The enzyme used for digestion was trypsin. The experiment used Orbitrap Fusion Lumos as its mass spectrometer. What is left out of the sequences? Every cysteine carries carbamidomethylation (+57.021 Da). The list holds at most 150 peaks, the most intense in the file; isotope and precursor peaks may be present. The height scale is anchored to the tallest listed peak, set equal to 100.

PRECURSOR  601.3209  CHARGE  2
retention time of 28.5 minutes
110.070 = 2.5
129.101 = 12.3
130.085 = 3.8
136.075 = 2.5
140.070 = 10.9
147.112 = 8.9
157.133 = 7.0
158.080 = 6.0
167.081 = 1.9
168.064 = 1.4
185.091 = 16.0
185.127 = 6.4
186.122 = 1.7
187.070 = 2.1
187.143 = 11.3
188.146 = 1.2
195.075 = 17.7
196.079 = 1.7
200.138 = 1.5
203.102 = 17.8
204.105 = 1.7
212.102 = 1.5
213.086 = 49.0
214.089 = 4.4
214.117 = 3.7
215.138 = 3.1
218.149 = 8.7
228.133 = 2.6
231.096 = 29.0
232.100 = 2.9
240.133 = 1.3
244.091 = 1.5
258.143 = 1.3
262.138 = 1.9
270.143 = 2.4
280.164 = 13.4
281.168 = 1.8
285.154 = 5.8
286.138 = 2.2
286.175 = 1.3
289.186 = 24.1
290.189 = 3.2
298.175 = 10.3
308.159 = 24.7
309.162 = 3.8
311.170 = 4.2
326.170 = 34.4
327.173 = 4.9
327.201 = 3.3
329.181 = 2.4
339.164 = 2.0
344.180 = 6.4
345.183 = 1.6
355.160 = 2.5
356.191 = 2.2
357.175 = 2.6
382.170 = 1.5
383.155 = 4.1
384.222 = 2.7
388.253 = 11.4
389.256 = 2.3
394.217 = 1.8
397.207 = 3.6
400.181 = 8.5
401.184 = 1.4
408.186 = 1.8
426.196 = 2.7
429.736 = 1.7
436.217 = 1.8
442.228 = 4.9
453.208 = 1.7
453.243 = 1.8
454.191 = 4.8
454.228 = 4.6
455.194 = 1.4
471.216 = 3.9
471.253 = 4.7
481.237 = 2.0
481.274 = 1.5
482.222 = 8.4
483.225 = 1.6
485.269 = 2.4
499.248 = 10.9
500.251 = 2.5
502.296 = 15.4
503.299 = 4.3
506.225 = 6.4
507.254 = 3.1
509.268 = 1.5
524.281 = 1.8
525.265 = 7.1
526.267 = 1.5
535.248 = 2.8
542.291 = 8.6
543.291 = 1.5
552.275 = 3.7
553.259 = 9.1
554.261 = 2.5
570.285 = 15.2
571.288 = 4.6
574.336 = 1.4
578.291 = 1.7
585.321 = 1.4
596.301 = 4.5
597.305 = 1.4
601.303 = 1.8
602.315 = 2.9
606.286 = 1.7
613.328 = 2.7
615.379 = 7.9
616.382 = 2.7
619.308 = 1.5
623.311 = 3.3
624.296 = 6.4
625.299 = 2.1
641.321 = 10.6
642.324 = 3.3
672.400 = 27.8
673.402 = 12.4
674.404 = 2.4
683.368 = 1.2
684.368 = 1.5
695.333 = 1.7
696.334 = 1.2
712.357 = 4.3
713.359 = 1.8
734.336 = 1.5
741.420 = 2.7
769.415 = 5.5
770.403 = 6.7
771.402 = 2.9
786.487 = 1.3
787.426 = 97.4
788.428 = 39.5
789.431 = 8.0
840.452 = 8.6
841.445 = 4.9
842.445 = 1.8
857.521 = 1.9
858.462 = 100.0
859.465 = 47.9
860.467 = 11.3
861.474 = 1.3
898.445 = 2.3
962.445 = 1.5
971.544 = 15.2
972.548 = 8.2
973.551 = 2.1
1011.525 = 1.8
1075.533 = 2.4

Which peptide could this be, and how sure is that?
1. ETIAN[+0.9840]GLNVAAK | 99%

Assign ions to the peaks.
129.101 -> y(1)-18 | 130.085 -> y(1)-17 | 147.112 -> y(1) | 157.133 -> internal IA-28 | 185.127 -> internal IA | 186.122 -> internal NV-28 | 187.070 -> internal AN[+0.9840] | 187.143 -> internal TI-28 | 188.146 -> internal TI-28 M+1 | 200.138 -> y(2)-18 | 203.102 -> a(2) | 204.105 -> a(2) M+1 | 213.086 -> b(2)-18 | 214.089 -> b(2)-18 M+1 | 214.117 -> internal NV | 215.138 -> internal TI | 218.149 -> y(2) | 228.133 -> internal LN | 231.096 -> b(2) | 232.100 -> b(2) M+1 | 244.091 -> internal AN[+0.9840]G | 285.154 -> internal GLN | 286.138 -> internal N[+0.9840]GL | 286.175 -> internal TIA | 289.186 -> y(3) | 290.189 -> y(3) M+1 | 326.170 -> b(3)-18 | 327.173 -> b(3)-18 M+1 | 327.201 -> internal LNV | 344.180 -> b(3) | 345.183 -> b(3) M+1 | 356.191 -> internal NVAA | 357.175 -> internal IAN[+0.9840]G | 384.222 -> internal GLNV | 388.253 -> y(4) | 389.256 -> y(4) M+1 | 394.217 -> y(8)^2 | 397.207 -> b(4)-18 | 400.181 -> internal N[+0.9840]GLN | 401.184 -> internal N[+0.9840]GLN M+1 | 429.736 -> y(9)^2 | 485.269 -> y(5)-17 | 502.296 -> y(5) | 503.299 -> y(5) M+1 | 615.379 -> y(6) | 616.382 -> y(6) M+1 | 672.400 -> y(7) | 673.402 -> y(7) M+1 | 674.404 -> y(7) M+2 | 770.403 -> y(8)-17 | 771.402 -> y(8)-17 M+1 | 787.426 -> y(8) | 788.428 -> y(8) M+1 | 789.431 -> y(8) M+2 | 858.462 -> y(9) | 859.465 -> y(9) M+1 | 860.467 -> y(9) M+2 | 861.474 -> y(9) M+3 | 971.544 -> y(10) | 972.548 -> y(10) M+1 | 973.551 -> y(10) M+2

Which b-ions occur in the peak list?
b2 and b3.

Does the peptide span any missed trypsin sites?
Zero missed sites.

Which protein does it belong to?
Amidohydrolase (Fjoh_2449, A5FH47), residues 73 to 84.

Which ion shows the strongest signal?
Assignment for m/z 858.462: y(9), i.e. the last 9 residues (ANGLNVAAK), charge 1+.